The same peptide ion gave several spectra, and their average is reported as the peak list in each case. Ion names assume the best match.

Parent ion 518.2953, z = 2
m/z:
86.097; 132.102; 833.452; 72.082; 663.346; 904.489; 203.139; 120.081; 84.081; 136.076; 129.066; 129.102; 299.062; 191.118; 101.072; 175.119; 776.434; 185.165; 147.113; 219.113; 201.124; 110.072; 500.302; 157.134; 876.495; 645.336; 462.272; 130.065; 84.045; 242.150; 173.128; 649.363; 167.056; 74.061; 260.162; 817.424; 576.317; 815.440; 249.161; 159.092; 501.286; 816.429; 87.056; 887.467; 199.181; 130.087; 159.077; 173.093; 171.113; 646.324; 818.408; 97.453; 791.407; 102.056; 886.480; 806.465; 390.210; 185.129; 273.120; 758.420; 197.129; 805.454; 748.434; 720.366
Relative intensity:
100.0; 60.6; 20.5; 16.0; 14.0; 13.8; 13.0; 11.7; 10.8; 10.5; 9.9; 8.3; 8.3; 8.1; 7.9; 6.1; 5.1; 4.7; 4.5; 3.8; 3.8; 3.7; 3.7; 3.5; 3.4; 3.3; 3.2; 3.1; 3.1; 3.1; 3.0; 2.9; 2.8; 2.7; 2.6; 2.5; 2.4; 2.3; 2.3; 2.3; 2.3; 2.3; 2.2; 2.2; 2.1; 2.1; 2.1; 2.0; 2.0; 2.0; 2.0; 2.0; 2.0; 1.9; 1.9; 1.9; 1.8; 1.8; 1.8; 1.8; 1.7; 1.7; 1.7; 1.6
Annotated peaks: 84.081: imm K-NH3 | 86.097: imm L/I | 87.056: imm N | 101.072: internal-GA-CO | 129.066: internal-GA | 132.102: y1 | 136.076: imm Y | 171.113: internal-LG | 173.128: internal-SL-CO | 185.129: y2-H2O | 201.124: internal-SL | 203.139: y2 | 242.150: y3-H2O | 260.162: y3 | 462.272: b4 | 576.317: b5 | 645.336: b6-H2O | 646.324: b6-NH3 | 663.346: b6 | 748.434: a7 | 758.420: b7-H2O | 776.434: b7 | 805.454: a8 | 815.440: b8-H2O | 816.429: b8-NH3 | 833.452: b8 | 876.495: a9 | 886.480: b9-H2O | 887.467: b9-NH3 | 904.489: b9
Ranked matches:
* KGYINSLGAL, secure
Formula: C47H78N12O14 | Calculated mass: 1034.5760 Da | Cleavages seen: 6 of 9 | Taxon: Escherichia coli | Order not fixed by the main ion series: K1-I4

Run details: The sample was prepared from Escherichia coli. The data were collected using HCD fragmentation.